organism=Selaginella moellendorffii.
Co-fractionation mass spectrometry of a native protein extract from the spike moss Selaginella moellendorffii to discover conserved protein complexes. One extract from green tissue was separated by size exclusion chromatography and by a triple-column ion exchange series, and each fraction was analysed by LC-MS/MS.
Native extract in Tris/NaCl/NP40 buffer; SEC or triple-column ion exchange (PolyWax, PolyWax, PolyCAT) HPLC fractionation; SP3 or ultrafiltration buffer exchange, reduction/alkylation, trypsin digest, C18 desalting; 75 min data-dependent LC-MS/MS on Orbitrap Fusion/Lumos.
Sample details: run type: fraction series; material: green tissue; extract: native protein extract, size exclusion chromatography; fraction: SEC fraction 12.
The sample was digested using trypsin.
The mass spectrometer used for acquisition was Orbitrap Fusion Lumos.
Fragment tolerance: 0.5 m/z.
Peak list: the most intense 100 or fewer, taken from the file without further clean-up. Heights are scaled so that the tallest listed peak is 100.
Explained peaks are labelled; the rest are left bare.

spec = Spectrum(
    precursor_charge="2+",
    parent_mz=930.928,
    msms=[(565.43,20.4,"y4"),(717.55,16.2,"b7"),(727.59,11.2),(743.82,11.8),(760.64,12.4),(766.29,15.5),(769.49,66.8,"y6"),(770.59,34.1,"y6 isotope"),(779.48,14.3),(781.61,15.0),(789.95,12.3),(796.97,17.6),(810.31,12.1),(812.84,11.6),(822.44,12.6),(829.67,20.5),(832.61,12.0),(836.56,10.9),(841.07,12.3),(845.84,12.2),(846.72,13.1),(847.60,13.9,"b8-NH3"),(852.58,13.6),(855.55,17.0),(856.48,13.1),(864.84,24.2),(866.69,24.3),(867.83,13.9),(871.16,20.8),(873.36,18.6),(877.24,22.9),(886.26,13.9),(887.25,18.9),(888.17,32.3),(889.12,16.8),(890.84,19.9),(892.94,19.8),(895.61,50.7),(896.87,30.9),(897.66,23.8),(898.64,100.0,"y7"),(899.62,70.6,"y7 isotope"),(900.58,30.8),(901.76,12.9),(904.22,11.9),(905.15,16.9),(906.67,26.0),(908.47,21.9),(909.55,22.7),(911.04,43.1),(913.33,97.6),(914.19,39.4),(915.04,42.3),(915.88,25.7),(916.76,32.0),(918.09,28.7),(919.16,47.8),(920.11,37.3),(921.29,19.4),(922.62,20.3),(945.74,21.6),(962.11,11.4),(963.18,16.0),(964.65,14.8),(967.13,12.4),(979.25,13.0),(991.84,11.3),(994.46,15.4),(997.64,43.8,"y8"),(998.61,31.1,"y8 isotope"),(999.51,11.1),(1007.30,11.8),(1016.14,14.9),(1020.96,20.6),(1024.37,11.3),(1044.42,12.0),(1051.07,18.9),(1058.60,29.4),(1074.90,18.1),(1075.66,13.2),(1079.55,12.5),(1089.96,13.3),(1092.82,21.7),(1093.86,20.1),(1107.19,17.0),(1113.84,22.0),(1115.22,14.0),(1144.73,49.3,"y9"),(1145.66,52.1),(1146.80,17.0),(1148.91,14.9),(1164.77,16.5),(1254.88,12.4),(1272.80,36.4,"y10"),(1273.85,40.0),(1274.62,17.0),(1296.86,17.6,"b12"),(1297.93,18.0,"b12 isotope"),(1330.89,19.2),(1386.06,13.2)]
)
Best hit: SAESTLQFVEGM[+15.9949]QFDR
P(correct): 99%
Mods: oxidation on M12
Molecular formula: C79H121N21O29S
Calculated monoisotopic mass: 1859.8360 Da
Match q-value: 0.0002
Stretches of unproven order: S1-L6, G11-M12, Q13-R16